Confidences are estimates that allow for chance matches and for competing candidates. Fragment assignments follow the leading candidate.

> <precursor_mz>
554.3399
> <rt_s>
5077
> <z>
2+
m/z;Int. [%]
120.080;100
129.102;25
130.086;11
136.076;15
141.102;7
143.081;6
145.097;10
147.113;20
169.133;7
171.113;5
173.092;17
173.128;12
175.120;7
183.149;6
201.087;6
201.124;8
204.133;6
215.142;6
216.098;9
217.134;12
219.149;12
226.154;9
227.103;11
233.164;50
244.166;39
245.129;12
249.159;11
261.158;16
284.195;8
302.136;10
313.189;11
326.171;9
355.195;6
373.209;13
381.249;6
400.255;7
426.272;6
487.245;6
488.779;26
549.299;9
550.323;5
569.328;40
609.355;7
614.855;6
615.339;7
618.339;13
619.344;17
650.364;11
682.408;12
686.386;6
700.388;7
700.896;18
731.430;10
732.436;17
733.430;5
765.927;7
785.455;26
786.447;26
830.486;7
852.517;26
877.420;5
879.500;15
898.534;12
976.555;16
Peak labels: 129.102 [y1-H2O] | 130.086 [y1-NH3] | 143.081 [b2] | 147.113 [y1] | 226.154 [y2-H2O] | 244.166 [y2] | 313.189 [b4] | 426.272 [b5] | 569.328 [y5] | 682.408 [y6] | 852.517 [y8]
Rank 1: AAIGLIPEVPK (95%)
Theoretical neutral mass: 1106.6699 Da
Precursor error: -4.2 ppm
Share of listed intensity explained: 23%
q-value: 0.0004
Observed mass: 1106.665 Da
Order not shown by the fragments: P7-V9

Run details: The sample originates from Cricetulus griseus. The sample: strain: CHO-K1 (monoclonal antibody producing); material: cells; medium: SFM-II; treatment: temperature shift to 31 °C. Digestion of the proteins employed trypsin. Instrument = Orbitrap Eclipse; fragmentation = HCD.